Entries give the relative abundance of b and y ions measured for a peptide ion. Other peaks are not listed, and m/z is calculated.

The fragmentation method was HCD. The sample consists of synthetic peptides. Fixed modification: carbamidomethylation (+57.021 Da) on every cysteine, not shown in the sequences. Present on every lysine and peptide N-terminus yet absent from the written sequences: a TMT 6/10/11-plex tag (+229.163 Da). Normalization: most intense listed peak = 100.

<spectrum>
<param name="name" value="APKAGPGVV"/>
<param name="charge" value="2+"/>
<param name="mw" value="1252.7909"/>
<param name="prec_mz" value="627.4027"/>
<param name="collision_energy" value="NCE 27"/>
<peak_mz>301.207 371.229 413.781 428.250 442.292 477.303 490.818 499.287 519.329 568.863 826.555 883.577 953.598</peak_mz>
<rel_int>41 4 11 2 13 11 2 1 11 100 3 3 20</rel_int>
<ion>"b1" "y4" "b4 2+" "y5" "b5 2+" "y8 2+" "b6 2+" "y6" "b7 2+" "b8 2+" "b4" "b5" "y8"</ion>
</spectrum>

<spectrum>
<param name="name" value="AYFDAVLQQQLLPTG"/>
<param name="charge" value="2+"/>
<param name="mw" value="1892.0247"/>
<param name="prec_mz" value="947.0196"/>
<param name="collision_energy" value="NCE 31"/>
<peak_mz>177.087 274.140 301.207 387.224 726.366 797.403 896.472 1009.556 1137.614 1265.673 1393.731 1506.815 1619.899</peak_mz>
<rel_int>10 98 4 12 20 31 100 60 41 11 19 16 13</rel_int>
<ion>"y2" "y3" "b1" "y4" "b4" "b5" "b6" "b7" "b8" "b9" "b10" "b11" "b12"</ion>
</spectrum>

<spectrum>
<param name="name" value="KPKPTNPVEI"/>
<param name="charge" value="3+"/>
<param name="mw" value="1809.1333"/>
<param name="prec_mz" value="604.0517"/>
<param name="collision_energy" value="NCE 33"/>
<peak_mz>132.102 261.145 294.218 457.266 521.373 587.428 620.423 677.445 725.971 775.505 840.027 1223.720</peak_mz>
<rel_int>11 8 22 14 22 11 11 100 11 44 25 3</rel_int>
<ion>"y1" "y2" "b1 2+" "y4" "b3 2+" "b1" "b5 2+" "b6 2+" "b7 2+" "b8 2+" "b9 2+" "y9"</ion>
</spectrum>

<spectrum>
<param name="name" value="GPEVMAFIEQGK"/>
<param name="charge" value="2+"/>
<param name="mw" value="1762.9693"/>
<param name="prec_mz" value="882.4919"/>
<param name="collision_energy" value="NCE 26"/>
<peak_mz>287.192 376.276 433.297 513.287 561.356 612.355 690.398 739.400 743.396 803.482 814.433 950.551 961.501 1021.588 1074.586 1152.628 1203.628 1251.697 1331.687 1388.708 1477.792</peak_mz>
<rel_int>67 75 68 100 84 93 69 25 81 64 83 76 75 80 58 90 76 55 40 27 37</rel_int>
<ion>"b1" "y1" "y2" "b3" "y3" "b4" "y4" "y11 2+" "b5" "y5" "b6" "y6" "b7" "y7" "b8" "y8" "b9" "y9" "b10" "b11" "y11"</ion>
</spectrum>

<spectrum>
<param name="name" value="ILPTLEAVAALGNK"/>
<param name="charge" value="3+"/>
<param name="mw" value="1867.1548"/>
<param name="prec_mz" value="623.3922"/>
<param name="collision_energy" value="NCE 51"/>
<peak_mz>343.254 376.276 456.338 490.319 547.340 553.391 654.439 660.424 731.461 767.523 802.498 896.565 967.603</peak_mz>
<rel_int>59 24 100 16 53 5 93 13 5 57 4 40 20</rel_int>
<ion>"b1" "y1" "b2" "y2" "y3" "b3" "b4" "y4" "y5" "b5" "y6" "b6" "b7"</ion>
</spectrum>

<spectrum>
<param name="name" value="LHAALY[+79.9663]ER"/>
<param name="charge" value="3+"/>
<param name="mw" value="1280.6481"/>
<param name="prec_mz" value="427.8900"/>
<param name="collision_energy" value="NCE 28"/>
<peak_mz>175.119 240.660 276.179 304.162 311.697 330.641 343.254 366.160 368.239 401.678 470.208 480.313 489.754 547.191 551.350 554.276 622.387 660.275 731.312 802.349</peak_mz>
<rel_int>9 100 68 6 43 12 24 9 6 5 3 56 5 34 8 2 8 48 42 13</rel_int>
<ion>"y1" "b2 2+" "b3 2+" "y2" "b4 2+" "y4 2+" "b1" "y5 2+" "b5 2+" "y6 2+" "y7 2+" "b2" "b6 2+" "y3" "b3" "b7 2+" "b4" "y4" "y5" "y6"</ion>
</spectrum>

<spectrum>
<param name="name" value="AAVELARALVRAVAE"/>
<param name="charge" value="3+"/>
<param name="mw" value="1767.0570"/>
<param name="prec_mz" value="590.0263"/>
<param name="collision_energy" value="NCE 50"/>
<peak_mz>148.060 219.098 301.207 318.166 372.244 470.793 471.313 506.311 545.304 562.853 584.862 600.355 612.387 644.373 649.383 713.440 734.436 757.457 784.477 828.494 940.578 1011.615</peak_mz>
<rel_int>37 22 38 2 89 19 84 13 7 23 8 100 17 9 2 22 2 11 10 19 2 1</rel_int>
<ion>"y1" "y2" "b1" "y3" "b2" "b7 2+" "b3" "b8 2+" "y5" "b9 2+" "y11 2+" "b4" "b10 2+" "y6" "y12 2+" "b5" "y14 2+" "y7" "b6" "y8" "b7" "b8"</ion>
</spectrum>

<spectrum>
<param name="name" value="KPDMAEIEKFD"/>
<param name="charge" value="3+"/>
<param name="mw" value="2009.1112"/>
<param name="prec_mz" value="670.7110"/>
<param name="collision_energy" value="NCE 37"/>
<peak_mz>281.113 294.218 342.744 400.258 465.778 501.296 565.818 587.428 622.360 638.371 686.881 767.414 799.508 880.498 930.548 1001.585 1009.540 1080.578 1130.628 1211.618 1243.712 1423.698</peak_mz>
<rel_int>2 18 1 100 10 11 29 13 6 11 7 10 4 6 1 1 3 3 4 6 1 4</rel_int>
<ion>"y2" "b1 2+" "b2 2+" "b3 2+" "b4 2+" "b5 2+" "b6 2+" "b1" "b7 2+" "y3" "b8 2+" "y4" "b3" "y5" "b4" "b5" "y6" "y7" "b6" "y8" "b7" "y10"</ion>
</spectrum>

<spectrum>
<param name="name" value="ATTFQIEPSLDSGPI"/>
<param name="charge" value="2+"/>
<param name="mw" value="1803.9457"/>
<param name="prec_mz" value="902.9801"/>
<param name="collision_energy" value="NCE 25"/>
<peak_mz>229.155 286.176 373.208 488.235 601.319 650.371 778.430 785.404 891.514 914.447 1020.556 1204.641 1317.725 1432.752 1519.784 1576.806</peak_mz>
<rel_int>92 27 9 8 3 7 17 62 39 11 100 7 7 7 5 12</rel_int>
<ion>"y2" "y3" "y4" "y5" "y6" "b4" "b5" "y8" "b6" "y9" "b7" "b9" "b10" "b11" "b12" "b13"</ion>
</spectrum>

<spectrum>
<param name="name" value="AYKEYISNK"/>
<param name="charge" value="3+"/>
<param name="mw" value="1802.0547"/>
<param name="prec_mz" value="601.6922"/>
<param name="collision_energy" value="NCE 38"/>
<peak_mz>301.207 376.276 411.268 464.271 475.789 490.319 557.321 577.351 613.863 657.379 670.403 690.435 714.400 751.935 821.529 853.498 950.571 982.541 1113.635 1226.719</peak_mz>
<rel_int>29 55 16 16 75 24 80 100 44 17 16 36 16 32 4 28 5 13 9 5</rel_int>
<ion>"b1" "y1" "b3 2+" "b2" "b4 2+" "y2" "b5 2+" "y3" "b6 2+" "b7 2+" "y7 2+" "y4" "b8 2+" "y8 2+" "b3" "y5" "b4" "y6" "b5" "b6"</ion>
</spectrum>

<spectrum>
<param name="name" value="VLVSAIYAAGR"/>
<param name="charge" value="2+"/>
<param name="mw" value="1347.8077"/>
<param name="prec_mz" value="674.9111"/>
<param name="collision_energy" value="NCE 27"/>
<peak_mz>175.119 232.140 303.178 329.239 374.215 442.323 537.278 541.391 628.423 650.362 699.460 721.399 808.431 812.544 907.500 975.608 1020.584 1046.645 1117.682</peak_mz>
<rel_int>18 4 5 100 6 45 8 38 8 6 10 7 23 13 15 4 31 4 3</rel_int>
<ion>"y1" "y2" "y3" "b1" "y4" "b2" "y5" "b3" "b4" "y6" "b5" "y7" "y8" "b6" "y9" "b7" "y10" "b8" "b9"</ion>
</spectrum>

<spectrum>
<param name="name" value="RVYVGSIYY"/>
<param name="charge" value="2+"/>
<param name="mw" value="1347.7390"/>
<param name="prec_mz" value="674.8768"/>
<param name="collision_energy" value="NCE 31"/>
<peak_mz>182.081 345.145 374.239 386.271 402.750 446.266 485.340 502.808 584.340 648.403 747.471 804.493 891.525 1004.609 1167.672</peak_mz>
<rel_int>22 67 5 6 5 68 3 100 90 5 7 8 70 95 17</rel_int>
<ion>"y1" "y2" "b4 2+" "b1" "b5 2+" "b6 2+" "b2" "b7 2+" "b8 2+" "b3" "b4" "b5" "b6" "b7" "b8"</ion>
</spectrum>

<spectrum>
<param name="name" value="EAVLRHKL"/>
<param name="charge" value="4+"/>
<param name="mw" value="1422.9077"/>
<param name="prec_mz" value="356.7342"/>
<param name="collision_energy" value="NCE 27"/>
<peak_mz>132.102 312.526 313.713 332.229 359.213 391.764 399.755 430.250 431.612 448.306 468.285 489.360 497.840 529.318 533.358 626.419</peak_mz>
<rel_int>9 17 4 5 28 21 14 47 14 100 11 7 18 11 5 3</rel_int>
<ion>"y1" "b6 3+" "y3 2+" "y6 3+" "b1" "y4 2+" "b5 2+" "b2" "b7 3+" "y5 2+" "b6 2+" "y2" "y6 2+" "b3" "y7 2+" "y3"</ion>
</spectrum>

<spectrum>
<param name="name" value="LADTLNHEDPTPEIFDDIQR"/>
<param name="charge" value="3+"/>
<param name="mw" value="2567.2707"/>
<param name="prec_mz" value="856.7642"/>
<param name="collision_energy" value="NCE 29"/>
<peak_mz>175.119 303.178 343.254 414.291 416.262 497.780 529.318 531.289 562.301 566.785 619.814 630.366 646.315 665.836 668.341 718.865 743.450 793.384 831.912 857.493 888.454 906.468 994.552 1019.502 1020.487 1035.510 1077.016 1123.594 1132.563 1133.557 1233.611 1238.621 1330.664 1445.691 1574.733</peak_mz>
<rel_int>5 1 4 2 13 17 15 14 25 5 71 9 3 1 4 7 13 9 4 100 3 9 3 2 2 4 3 2 41 26 5 9 63 14 5</rel_int>
<ion>"y1" "y2" "b1" "b2" "y3" "b7 2+" "b3" "y4" "b8 2+" "y9 2+" "b9 2+" "b4" "y5" "y11 2+" "b10 2+" "b11 2+" "b5" "y6" "b13 2+" "b6" "b14 2+" "y7" "b7" "b16 2+" "y17 2+" "y8" "b17 2+" "b8" "y9" "b18 2+" "y10" "b9" "y11" "y12" "y13"</ion>
</spectrum>